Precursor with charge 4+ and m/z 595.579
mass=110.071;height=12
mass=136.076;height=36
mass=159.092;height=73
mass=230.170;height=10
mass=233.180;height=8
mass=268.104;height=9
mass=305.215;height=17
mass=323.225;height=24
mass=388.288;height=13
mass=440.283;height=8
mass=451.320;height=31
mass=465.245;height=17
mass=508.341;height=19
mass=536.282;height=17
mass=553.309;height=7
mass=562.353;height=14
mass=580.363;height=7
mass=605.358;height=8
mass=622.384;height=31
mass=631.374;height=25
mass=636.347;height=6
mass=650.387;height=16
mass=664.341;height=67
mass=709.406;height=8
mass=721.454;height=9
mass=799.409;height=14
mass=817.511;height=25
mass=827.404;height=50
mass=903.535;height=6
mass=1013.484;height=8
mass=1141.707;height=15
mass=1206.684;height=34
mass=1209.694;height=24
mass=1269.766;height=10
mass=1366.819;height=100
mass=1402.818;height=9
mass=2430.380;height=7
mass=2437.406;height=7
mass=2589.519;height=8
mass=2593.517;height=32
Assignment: [TMTpro]-C[Carbamidomethyl]AQYWPQK[TMTpro]EEK[TMTpro], almost certain, 99%
Formula: C89[13C]21H170N20[15N]6O29S | Intensity explained: 58% | Protein's organism: Rattus norvegicus | Precursor neutral mass: 2378.287 Da
Assignments:
136.076  imm(Y)
159.092  imm(W)
305.215  whole tag
451.320  y1
465.245  b1
536.282  b2
562.353  y2-H2O
580.363  y2
636.347  a3
664.341  b3
709.406  y3
799.409  a4
827.404  b4
1013.484  b5
1141.707  y4
1269.766  y5
1366.819  y6

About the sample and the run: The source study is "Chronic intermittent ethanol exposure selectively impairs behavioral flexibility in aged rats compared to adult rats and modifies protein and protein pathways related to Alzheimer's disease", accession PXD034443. The analysed material came from Rattus norvegicus. Experimental condition: material: hippocampus; time: aged (70 weeks old at start); tmt mix: ethanol gavage and water gavage rats; fraction: 9. Proteins were subjected to digestion with trypsin. These spectra were measured on Q Exactive HF.